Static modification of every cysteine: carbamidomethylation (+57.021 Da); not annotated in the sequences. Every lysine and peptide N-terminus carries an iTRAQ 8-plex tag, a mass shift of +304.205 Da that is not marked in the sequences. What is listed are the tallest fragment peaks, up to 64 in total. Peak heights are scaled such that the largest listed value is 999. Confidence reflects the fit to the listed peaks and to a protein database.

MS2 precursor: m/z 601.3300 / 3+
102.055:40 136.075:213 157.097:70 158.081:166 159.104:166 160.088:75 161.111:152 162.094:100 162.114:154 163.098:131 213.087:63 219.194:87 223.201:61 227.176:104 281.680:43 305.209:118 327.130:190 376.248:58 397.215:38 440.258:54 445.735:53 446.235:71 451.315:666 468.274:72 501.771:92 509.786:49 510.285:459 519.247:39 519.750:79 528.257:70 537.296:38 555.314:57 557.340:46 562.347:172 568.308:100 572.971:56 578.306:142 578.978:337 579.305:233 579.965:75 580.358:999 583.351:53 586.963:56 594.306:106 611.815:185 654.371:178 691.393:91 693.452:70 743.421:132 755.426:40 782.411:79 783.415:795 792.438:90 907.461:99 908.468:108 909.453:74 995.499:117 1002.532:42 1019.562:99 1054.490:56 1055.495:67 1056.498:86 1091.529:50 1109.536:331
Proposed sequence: YSVEPDNIEK
ID confidence: 99%
Elemental formula: C66[13C]14H128N18[15N]2O26
Monoisotopic mass: 1800.9719 Da
Precursor mass error: -2.1 ppm
Explained intensity: 53%
Bonds covered: 7 of 9
Source protein: Uncharacterized protein (PTTT1_LOCUS14919, A0A8J9T9T7)
Organism: Phaeodactylum tricornutum
Precursor neutral mass: 1800.968 Da
Order not shown by the fragments: S2-V3, P5-D6
Ions assigned:
| m/z | ion |
|---|---|
| 580.358 | y_2+ |
| 783.415 | b_4+ |
| 451.315 | y_1+ |
| 510.285 | y_6++ |
| 1109.536 | b_7+ |
| 136.075 | Y immonium |
| 327.130 | internal-PDN |
| 654.371 | b_3+ |
| 562.347 | y_2-H2O+ |
| 305.209 | intact tag |
| 995.499 | b_6+ |
| 1019.562 | y_6+ |
| 501.771 | y_6-NH3++ |
| 468.274 | b_1+ |
| 213.087 | internal-PD |
| 1091.529 | b_7-H2O+ |
| 281.680 | y_2-H2O++ |
| 1002.532 | y_6-NH3+ |
| 102.055 | E immonium |
| 537.296 | b_2-H2O+ |

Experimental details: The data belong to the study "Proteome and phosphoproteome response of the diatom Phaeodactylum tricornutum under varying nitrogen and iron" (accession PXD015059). The sample derives from Phaeodactylum tricornutum. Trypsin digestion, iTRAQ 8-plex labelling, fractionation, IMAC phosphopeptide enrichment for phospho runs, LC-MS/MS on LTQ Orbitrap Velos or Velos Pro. Recorded for this sample: material: cells. Protease for the digest: trypsin. Data acquired on LTQ Orbitrap Velos.